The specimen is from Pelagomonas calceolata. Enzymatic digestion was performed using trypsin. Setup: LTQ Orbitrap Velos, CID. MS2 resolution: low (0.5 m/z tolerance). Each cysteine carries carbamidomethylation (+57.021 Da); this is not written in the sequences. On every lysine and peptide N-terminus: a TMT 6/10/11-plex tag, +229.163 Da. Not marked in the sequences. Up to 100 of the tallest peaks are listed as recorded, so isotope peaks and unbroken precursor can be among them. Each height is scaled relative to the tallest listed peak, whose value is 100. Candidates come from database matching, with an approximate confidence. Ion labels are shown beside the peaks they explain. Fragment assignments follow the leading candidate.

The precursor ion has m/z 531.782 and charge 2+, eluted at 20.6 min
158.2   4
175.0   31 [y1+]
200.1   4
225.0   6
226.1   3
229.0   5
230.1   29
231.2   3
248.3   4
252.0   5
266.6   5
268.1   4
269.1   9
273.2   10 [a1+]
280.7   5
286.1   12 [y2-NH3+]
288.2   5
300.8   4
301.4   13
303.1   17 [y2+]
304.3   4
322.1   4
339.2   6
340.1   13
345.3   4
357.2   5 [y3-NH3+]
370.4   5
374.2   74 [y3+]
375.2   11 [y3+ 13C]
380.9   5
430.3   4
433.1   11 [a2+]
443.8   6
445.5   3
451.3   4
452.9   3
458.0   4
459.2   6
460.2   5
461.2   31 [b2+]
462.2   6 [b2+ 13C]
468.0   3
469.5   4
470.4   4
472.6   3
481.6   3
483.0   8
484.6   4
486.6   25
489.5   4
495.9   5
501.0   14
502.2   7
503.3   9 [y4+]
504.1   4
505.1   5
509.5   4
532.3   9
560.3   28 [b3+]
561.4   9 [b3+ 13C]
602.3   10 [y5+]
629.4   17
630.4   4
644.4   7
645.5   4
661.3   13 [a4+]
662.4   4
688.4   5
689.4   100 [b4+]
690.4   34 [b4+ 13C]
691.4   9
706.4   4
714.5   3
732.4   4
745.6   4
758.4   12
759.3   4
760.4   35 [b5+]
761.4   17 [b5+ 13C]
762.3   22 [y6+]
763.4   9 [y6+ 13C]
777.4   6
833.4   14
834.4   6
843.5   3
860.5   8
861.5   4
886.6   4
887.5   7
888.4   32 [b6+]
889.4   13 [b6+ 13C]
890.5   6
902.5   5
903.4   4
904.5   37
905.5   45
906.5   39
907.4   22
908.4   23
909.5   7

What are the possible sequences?
ACVEAQR
Probability: 99%